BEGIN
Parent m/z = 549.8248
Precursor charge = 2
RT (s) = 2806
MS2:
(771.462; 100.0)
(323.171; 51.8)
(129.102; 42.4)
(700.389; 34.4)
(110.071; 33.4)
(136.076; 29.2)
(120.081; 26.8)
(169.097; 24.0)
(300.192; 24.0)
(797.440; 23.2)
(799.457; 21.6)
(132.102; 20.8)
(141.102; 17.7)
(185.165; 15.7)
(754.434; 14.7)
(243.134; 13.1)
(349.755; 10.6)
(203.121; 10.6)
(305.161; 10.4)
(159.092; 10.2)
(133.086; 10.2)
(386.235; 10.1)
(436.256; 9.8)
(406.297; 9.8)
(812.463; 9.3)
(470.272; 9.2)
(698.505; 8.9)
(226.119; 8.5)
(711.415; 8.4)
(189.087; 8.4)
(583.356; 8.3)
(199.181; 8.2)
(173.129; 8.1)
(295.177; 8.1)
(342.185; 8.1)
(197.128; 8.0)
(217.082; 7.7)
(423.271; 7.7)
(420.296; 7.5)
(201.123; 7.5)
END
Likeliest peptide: KRFGPNVPAL [0.90]
Modified residues: none
Calculated monoisotopic mass: 1097.6346 Da
Error: +0.4 ppm
Backbone bonds with an ion: 3 of 9
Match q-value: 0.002
Protein match: Structural maintenance of chromosomes protein 6 (SMC6, Q96SB8)
Measured neutral mass: 1097.635 Da
Order taken from the database: K1-N6, P8-A9
Ions assigned: 132.102 -> y1, 300.192 -> y3, 700.389 -> b6, 799.457 -> b7, 342.185 -> b6-NH3++, 771.462 -> a7, 120.081 -> F immonium

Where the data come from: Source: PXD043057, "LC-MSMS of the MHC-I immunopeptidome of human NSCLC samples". The sample material stems from Homo sapiens. Sample details: material: lung tumor tissue; clinical group: non-small cell lung carcinoma; extract: MHC class I immunoprecipitation (W6/32), eluted peptides. Digestion protocol: none (no protease). The mass spectrometer used for acquisition was orbitrap.